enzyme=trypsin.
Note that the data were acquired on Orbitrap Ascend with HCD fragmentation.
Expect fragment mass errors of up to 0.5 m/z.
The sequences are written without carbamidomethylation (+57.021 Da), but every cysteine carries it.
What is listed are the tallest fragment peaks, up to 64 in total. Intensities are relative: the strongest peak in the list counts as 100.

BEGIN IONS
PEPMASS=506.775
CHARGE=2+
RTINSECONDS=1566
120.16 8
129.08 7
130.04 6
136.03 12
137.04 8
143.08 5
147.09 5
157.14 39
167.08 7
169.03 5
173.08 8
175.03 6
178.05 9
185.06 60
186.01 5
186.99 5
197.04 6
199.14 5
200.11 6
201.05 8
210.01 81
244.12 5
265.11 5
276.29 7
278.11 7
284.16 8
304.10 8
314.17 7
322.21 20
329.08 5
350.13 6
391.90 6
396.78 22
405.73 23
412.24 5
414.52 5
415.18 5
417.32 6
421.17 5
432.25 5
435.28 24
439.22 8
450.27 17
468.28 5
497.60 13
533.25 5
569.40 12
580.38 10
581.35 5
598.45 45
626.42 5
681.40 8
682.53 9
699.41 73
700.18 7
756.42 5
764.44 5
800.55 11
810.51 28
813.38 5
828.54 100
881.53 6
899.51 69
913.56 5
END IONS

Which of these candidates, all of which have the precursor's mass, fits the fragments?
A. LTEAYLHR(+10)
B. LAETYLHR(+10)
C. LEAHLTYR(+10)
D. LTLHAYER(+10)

B, that is, LAETYLHR(+10). Matching the b and y ions to the spectrum gives 9 for A, 12 for B, 8 for C and 8 for D.

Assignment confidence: very high
Labelled peaks:
y2	322.21
y3	435.28
y4	598.45
y5	699.41
y6	828.54
y7	899.51
y7 2+	450.27
b3	314.17
b4	415.18
y3-H2O	417.32
y4-H2O	580.38
y5-H2O	681.40
y5-NH3	682.53
y7-H2O	881.53
a2	157.14
a7	800.55
y1 or b2	185.06
y6-H2O 2+ or b7-H2O 2+	405.73
b7-H2O or y6-H2O	810.51
prec-H2O 2+	497.60
immonium Y	136.03